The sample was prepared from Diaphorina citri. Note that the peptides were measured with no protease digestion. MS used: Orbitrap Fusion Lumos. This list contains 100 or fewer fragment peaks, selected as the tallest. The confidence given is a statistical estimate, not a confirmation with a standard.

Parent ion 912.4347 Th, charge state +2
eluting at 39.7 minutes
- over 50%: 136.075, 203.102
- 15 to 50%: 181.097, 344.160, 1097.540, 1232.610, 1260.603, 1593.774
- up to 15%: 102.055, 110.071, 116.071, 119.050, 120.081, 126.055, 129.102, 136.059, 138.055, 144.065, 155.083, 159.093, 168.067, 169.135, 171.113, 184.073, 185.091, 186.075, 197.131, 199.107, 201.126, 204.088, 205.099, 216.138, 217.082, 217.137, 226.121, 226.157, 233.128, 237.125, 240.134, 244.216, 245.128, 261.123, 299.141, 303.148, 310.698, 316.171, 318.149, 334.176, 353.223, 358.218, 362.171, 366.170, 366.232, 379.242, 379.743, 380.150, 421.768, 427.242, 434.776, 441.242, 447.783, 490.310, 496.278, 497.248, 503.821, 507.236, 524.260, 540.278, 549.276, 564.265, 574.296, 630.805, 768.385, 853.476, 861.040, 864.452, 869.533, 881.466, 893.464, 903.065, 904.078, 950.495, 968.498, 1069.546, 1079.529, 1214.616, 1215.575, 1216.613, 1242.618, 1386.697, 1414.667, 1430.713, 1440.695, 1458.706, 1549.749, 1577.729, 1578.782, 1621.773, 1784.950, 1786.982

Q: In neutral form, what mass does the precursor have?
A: The neutral mass is 1822.855 Da, from (m/z − 1.00728) × 2.

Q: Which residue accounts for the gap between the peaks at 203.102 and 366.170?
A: That is a gap of 163.068, so it matches tyrosine (Y) (residue mass 163.063).

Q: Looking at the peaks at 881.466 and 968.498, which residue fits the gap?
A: Delta = 87.032; match: serine (S) (residue mass 87.032).

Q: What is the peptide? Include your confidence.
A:
1. GFYRPFISEYPTYPS: 99%

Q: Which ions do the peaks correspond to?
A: {"y2": 203.10, "Y immonium": 136.08, "b9": 1097.54, "b10": 1260.60, "PT-H2O internal": 181.10, "a13": 1593.77, "YPT-H2O internal": 344.16, "a10": 1232.61, "y3": 366.17, "b12-H2O": 1440.70, "PT internal": 199.11, "a9": 1069.55, "b4": 524.26, "b7": 881.47, "YPT internal": 362.17, "a12": 1430.71, "a7": 853.48, "b12": 1458.71, "YP internal": 261.12, "PT-CO internal": 171.11, "b13": 1621.77, "YP-CO internal": 233.13, "F immonium": 120.08, "y5": 564.27, "SE internal": 217.08, "b8": 968.50, "PF internal": 245.13, "E immonium": 102.06, "b6": 768.39, "b10++": 630.81, "b8-H2O": 950.50, "y2-H2O": 185.09, "b9++": 549.28, "b9-H2O": 1079.53, "b2": 205.10, "b4-NH3": 507.24, "b7++": 441.24}

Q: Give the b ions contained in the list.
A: b2, b4, b6, b7, b8, b9, b10, b12 and b13.

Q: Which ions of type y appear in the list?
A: y2, y3 and y5.

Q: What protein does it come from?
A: Uncharacterized protein LOC103524647 isoform X1 (LOC103524647, A0A1S3DUM4), residues 70 to 84.

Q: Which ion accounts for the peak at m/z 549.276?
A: Ion b9++ is the peak at m/z 549.276: the first 9 residues (GFYRPFISE), charge 2+.